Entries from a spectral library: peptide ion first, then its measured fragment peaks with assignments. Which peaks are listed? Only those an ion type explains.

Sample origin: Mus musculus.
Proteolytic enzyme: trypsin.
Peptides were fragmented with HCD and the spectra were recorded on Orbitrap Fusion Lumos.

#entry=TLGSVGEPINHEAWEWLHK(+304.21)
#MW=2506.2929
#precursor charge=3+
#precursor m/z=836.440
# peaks
110.07 14.5 Imm-H
145.06 4.1 GS internal
159.09 20.0 Imm-W
183.15 9.0 PI-CO internal
187.14 100.0 a2
211.14 4.9 PI internal
215.14 40.2 b2
226.12 9.7 GSV-H2O internal
244.13 3.9 GSV internal
252.11 5.3 NH internal
254.15 5.0 b3-H2O
272.16 15.7 b3
284.12 3.6 GEP internal
294.69 32.3 y2++
301.15 5.2 GSVG internal
305.21 9.1 whole tag
325.19 9.7 PIN internal
341.18 20.2 b4-H2O
351.24 5.8 y3++
359.19 8.7 b4
381.15 5.8 NHE internal
440.25 4.3 b5-H2O
451.32 72.9 y1
452.19 3.7 NHEA internal
462.24 6.2 PINH internal
588.38 88.1 y2
591.29 12.5 PINHE internal
662.32 11.9 PINHEA internal
701.46 28.3 y3
770.40 7.8 y9++
827.43 10.2 y10++
887.54 18.5 y4
923.98 4.0 y12-NH3++
932.49 15.3 y12++
1016.59 12.5 y5
1017.02 3.8 y14-NH3++
1025.53 7.9 y14++
1026.03 12.1 y14++ isotope
1202.67 12.7 y6
1273.71 15.8 y7
1402.73 6.9 y8
END
Confidence: very strong, 99%

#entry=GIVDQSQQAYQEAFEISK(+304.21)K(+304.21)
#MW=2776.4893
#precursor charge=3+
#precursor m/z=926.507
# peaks
101.07 15.0 Imm-Q
136.08 100.0 Imm-Y
143.12 69.8 a2
171.11 47.3 b2
270.18 17.8 b3
305.21 22.2 whole tag
328.16 12.4 QQA internal
343.16 14.8 VDQ internal
344.16 16.6 QSQ internal
385.21 12.5 b4
451.32 58.0 y1
485.83 42.1 y3++
542.37 23.2 y4++
606.89 17.1 y5++
680.43 31.0 y6++
715.95 41.7 y7++
780.47 31.5 y8++
835.99 14.4 y9-NH3++
844.50 29.3 y9++
883.63 14.5 y2
961.55 30.9 y11++
970.66 52.5 y3
1017.06 16.5 y12-NH3++
1025.58 12.6 y12++
1083.74 19.7 y4
1212.78 14.4 y5
1359.85 19.0 y6
1430.89 16.4 y7
END
Confidence: very strong, 99%